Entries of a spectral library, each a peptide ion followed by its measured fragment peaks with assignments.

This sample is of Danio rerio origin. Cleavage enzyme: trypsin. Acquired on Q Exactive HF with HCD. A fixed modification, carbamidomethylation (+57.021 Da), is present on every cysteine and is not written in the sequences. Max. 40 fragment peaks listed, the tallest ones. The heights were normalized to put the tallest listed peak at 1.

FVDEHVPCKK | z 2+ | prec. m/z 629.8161
m=110.072;h=0.11 (Imm-H)
m=120.081;h=0.47 (Imm-F)
m=129.103;h=0.55 (y(1)-H2O)
m=130.087;h=0.18 (y(1)-NH3)
m=147.113;h=0.30 (y(1))
m=159.092;h=0.32
m=159.113;h=0.49
m=171.092;h=0.13
m=175.119;h=0.27
m=187.108;h=0.29
m=198.080;h=0.14
m=200.140;h=0.11
m=213.478;h=0.11
m=216.114;h=0.11
m=219.150;h=0.55 (a(2))
m=226.120;h=0.14
m=228.135;h=0.24
m=244.109;h=0.14
m=247.145;h=0.17 (b(2))
m=272.136;h=0.12
m=348.188;h=0.14
m=362.174;h=0.12 (b(3))
m=385.221;h=0.14
m=386.182;h=0.22
m=481.207;h=0.13 (internal VDEH)
m=506.748;h=0.30 (y(8)²⁺)
m=532.293;h=1.00 (y(4))
m=556.285;h=0.17 (y(9)²⁺)
m=600.279;h=0.19
m=612.346;h=0.16
m=695.313;h=0.12
m=695.805;h=0.12
m=699.347;h=0.12 (a(6))
m=727.342;h=0.49 (b(6))
m=738.827;h=0.14
m=768.430;h=0.17
m=791.353;h=0.27
m=892.407;h=0.17
m=1012.490;h=0.39 (y(8))
m=1164.525;h=0.12
Estimated confidence: almost certain, 99%

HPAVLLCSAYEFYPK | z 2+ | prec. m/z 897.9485
m=110.072;h=0.34 (Imm-H)
m=120.081;h=0.27 (Imm-F)
m=129.103;h=0.15 (y(1)-H2O)
m=136.076;h=0.39 (Imm-Y)
m=147.113;h=0.14 (y(1))
m=169.097;h=0.17 (internal PA)
m=226.156;h=0.18 (y(2)-H2O)
m=235.120;h=0.88 (b(2))
m=244.166;h=1.00 (y(2))
m=268.166;h=0.22 (internal PAV)
m=288.146;h=0.30 (b(3)-H2O)
m=293.114;h=0.08 (internal YE)
m=381.251;h=0.13 (internal PAVL)
m=405.225;h=0.10 (b(4))
m=407.230;h=0.20 (y(3))
m=466.247;h=0.07 (b(9)-H2O²⁺)
m=518.310;h=0.08 (b(5))
m=554.299;h=0.13 (y(4))
m=631.393;h=0.08 (b(6))
m=829.422;h=0.10 (y(14)²⁺)
m=846.407;h=0.07 (y(6))
m=888.945;h=0.86 (precursor-H2O²⁺)
m=931.482;h=0.13 (b(9)-H2O)
m=949.496;h=0.14 (b(9))
m=1004.474;h=0.09 (y(8))
m=1046.030;h=0.09
m=1112.562;h=0.08 (b(10))
m=1164.506;h=0.24 (y(9))
m=1223.591;h=0.18 (b(11)-H2O)
m=1241.604;h=0.16 (b(11))
m=1277.595;h=0.21 (y(10))
m=1370.661;h=0.18 (b(12)-H2O)
m=1388.671;h=0.14 (b(12))
m=1390.675;h=0.19 (y(11))
m=1489.745;h=0.13 (y(12))
m=1505.732;h=0.08
m=1533.730;h=0.24 (b(13)-H2O)
m=1551.740;h=0.16 (b(13))
m=1560.783;h=0.22 (y(13))
m=1657.826;h=0.11 (y(14))
Estimated confidence: almost certain, 99%

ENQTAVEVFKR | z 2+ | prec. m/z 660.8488
m=110.072;h=0.15
m=120.081;h=0.21 (Imm-F)
m=129.103;h=0.30
m=136.076;h=0.24
m=147.113;h=0.14
m=157.098;h=0.10
m=175.119;h=0.20 (y(1))
m=185.092;h=0.14
m=199.108;h=0.09
m=214.185;h=0.11
m=214.210;h=0.11
m=226.083;h=0.10 (b(2)-H2O)
m=227.103;h=0.30
m=242.114;h=0.32
m=243.112;h=0.09
m=244.167;h=0.10
m=374.172;h=0.26
m=377.183;h=0.34
m=410.163;h=0.18
m=458.228;h=0.09
m=460.182;h=0.31
m=474.194;h=0.49
m=483.269;h=0.14
m=530.793;h=0.09 (y(9)-NH3²⁺)
m=539.249;h=0.15
m=573.225;h=0.18
m=587.242;h=0.18
m=651.844;h=0.10 (precursor-H2O²⁺)
m=652.330;h=0.16 (precursor-NH3²⁺)
m=678.392;h=0.17 (y(5))
m=777.464;h=0.16 (y(6))
m=791.294;h=0.14
m=818.396;h=0.09
m=848.504;h=0.27 (y(7))
m=881.449;h=0.13
m=914.449;h=0.35
m=915.452;h=1.00
m=919.347;h=0.25
m=949.551;h=0.23 (y(8))
m=1135.535;h=0.16
Estimated confidence: almost certain, 99%

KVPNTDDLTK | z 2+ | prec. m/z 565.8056
m=110.072;h=0.04
m=129.103;h=1.00 (y(1)-H2O)
m=130.087;h=0.06 (y(1)-NH3)
m=147.113;h=0.12 (y(1))
m=173.129;h=0.13
m=175.119;h=0.14
m=183.150;h=0.36
m=186.124;h=0.11
m=201.124;h=0.06
m=211.144;h=0.26 (b(2)-NH3)
m=228.171;h=0.09 (b(2))
m=242.150;h=0.05
m=283.171;h=0.05
m=312.194;h=0.04
m=443.221;h=0.04 (y(8)-H2O²⁺)
m=452.226;h=0.20 (y(8)²⁺)
m=476.274;h=0.04 (y(4))
m=481.251;h=0.12
m=500.248;h=0.04
m=509.252;h=0.19
m=509.759;h=0.27
m=516.640;h=0.14
m=516.973;h=0.08
m=531.318;h=0.09
m=531.649;h=0.07
m=543.205;h=0.04 (internal PNTDD)
m=557.306;h=0.07
m=611.390;h=0.04
m=649.291;h=0.04
m=692.344;h=0.05 (y(6))
m=706.313;h=0.16
m=806.385;h=0.06 (y(7))
m=807.361;h=0.47
m=815.384;h=0.04
m=833.401;h=0.24
m=903.444;h=0.55 (y(8))
m=920.446;h=0.19
m=931.464;h=0.07
m=1017.501;h=0.07
m=1018.507;h=0.07
Estimated confidence: almost certain, 99%